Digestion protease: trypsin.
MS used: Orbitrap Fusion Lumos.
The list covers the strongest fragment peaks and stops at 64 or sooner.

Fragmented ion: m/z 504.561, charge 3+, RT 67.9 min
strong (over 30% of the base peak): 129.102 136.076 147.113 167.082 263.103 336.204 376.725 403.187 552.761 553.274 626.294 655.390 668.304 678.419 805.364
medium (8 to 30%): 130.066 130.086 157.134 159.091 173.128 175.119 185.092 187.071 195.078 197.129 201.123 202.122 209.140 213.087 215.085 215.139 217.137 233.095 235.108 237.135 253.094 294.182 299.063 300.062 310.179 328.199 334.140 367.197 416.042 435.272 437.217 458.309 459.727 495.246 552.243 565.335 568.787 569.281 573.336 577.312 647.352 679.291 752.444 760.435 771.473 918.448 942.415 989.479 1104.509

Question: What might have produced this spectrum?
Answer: EMFDALHDWGYK
Estimated probability: 99%
Alternative assignments: none

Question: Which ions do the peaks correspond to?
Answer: 129.102 = y1-H2O, 130.086 = y1-NH3, 136.076 = imm Y, 147.113 = y1, 159.091 = imm W, 233.095 = a2, 310.179 = y2, 334.140 = FDA internal, 367.197 = y3, 403.187 = y6²⁺, 437.217 = DALH internal, 459.727 = y7²⁺, 495.246 = y8²⁺, 552.761 = y9²⁺, 553.274 = y4, 626.294 = y10²⁺, 668.304 = y5, 805.364 = y6, 918.448 = y7, 989.479 = y8, 1104.509 = y9